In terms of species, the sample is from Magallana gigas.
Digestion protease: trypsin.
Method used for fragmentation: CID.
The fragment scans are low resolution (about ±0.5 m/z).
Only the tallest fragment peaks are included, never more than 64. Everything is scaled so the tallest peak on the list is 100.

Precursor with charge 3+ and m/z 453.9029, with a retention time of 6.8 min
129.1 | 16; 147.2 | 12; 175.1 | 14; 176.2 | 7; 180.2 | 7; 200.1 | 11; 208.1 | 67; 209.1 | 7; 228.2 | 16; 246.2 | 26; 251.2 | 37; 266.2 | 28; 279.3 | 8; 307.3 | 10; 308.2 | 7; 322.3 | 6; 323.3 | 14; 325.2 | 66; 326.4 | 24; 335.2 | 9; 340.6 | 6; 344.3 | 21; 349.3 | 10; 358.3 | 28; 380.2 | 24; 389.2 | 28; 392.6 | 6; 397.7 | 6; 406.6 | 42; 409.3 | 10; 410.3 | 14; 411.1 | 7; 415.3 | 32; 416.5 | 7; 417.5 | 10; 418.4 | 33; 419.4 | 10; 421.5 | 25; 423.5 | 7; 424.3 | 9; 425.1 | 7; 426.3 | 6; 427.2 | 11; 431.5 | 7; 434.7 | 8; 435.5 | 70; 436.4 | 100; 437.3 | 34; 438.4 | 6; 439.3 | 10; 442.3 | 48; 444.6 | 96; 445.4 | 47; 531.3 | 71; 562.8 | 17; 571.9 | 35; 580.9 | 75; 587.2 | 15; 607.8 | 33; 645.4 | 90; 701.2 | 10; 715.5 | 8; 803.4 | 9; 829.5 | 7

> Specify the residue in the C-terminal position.
Residue: lysine (K).

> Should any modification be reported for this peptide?
Yes. Mods: oxidation on M5.

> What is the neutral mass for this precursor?
(m/z − 1.00728) × 3 = 1358.687 Da.

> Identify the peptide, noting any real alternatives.
1) AKPIM(+15.99)SANPSEAK [near certain]

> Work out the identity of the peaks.
ion	m/z
y1-H2O	129.1
y1	147.2
b2	200.1
y5²⁺	266.2
b7-H2O²⁺	349.3
b7²⁺	358.3
b4	410.3
b8²⁺	415.3
y5	531.3
b11-H2O²⁺	562.8
b11²⁺	571.9
y11²⁺	580.9
b7	715.5
y8	803.4
b8	829.5

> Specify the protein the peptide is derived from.
NADH dehydrogenase [ubiquinone] 1 alpha subcomplex subunit 6 (A0A8W8IPF4), residues 14 to 26 (not unique: other genes encoding it, 1).

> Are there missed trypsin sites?
It has none.

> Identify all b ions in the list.
b2, b4, b7, b8 and b11.

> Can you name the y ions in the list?
y1, y5, y8 and y11.